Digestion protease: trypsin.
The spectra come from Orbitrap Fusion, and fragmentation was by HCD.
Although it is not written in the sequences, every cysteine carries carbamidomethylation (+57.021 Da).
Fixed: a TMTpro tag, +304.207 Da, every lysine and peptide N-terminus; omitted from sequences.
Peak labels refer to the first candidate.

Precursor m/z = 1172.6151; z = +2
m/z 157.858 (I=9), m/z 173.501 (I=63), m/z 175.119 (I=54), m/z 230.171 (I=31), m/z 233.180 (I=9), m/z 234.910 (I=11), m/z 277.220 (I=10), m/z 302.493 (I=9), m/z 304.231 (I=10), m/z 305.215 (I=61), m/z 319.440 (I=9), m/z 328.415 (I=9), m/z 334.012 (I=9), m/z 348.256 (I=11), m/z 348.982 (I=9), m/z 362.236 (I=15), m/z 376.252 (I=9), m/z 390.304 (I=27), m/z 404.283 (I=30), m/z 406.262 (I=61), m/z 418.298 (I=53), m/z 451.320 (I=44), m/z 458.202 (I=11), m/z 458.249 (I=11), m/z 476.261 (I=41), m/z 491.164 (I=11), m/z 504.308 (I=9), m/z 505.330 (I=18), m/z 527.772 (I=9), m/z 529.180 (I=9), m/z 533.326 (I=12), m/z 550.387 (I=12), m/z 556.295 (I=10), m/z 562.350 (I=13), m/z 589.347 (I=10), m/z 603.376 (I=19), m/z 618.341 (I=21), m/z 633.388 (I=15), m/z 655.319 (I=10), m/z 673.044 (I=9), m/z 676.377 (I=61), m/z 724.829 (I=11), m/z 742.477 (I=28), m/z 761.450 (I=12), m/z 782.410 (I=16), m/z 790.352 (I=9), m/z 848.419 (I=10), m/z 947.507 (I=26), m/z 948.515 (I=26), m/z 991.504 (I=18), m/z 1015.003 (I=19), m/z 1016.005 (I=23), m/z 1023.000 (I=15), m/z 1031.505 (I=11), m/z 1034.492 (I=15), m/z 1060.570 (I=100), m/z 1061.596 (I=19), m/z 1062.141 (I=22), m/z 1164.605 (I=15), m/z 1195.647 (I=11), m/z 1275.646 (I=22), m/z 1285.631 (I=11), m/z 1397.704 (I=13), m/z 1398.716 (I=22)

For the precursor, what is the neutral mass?
First m/z − 1.00728, then × 2: 2343.216 Da.

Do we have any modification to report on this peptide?
No reportable modification.

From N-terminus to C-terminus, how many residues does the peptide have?
A total of 20 residues.

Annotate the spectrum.
175.119 -> y1 +R, 476.261 -> y4 +PFG, 589.347 -> y5 +I, 676.377 -> y6 +S, 848.419 -> y8 +GD, 1034.492 -> y10 +GE, 1397.704 -> y13 +LHI, 418.298 -> b1 +L, 505.330 -> b2 +S, 562.350 -> b3 +G, 633.388 -> b4 +A, 761.450 -> b5 +Q, 947.507 -> b7 +AD, 458.249 -> y4-H2O, 390.304 -> a1, 305.215 -> whole tag, 948.515 -> b7 13C, 1398.716 -> y13 13C

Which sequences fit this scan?
LSGAQADLHIGEGDSIPFGR (prob. 0.99)

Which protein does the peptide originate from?
Persulfide dioxygenase ETHE1, mitochondrial (Ethe1, A6J903), residues 105 to 124.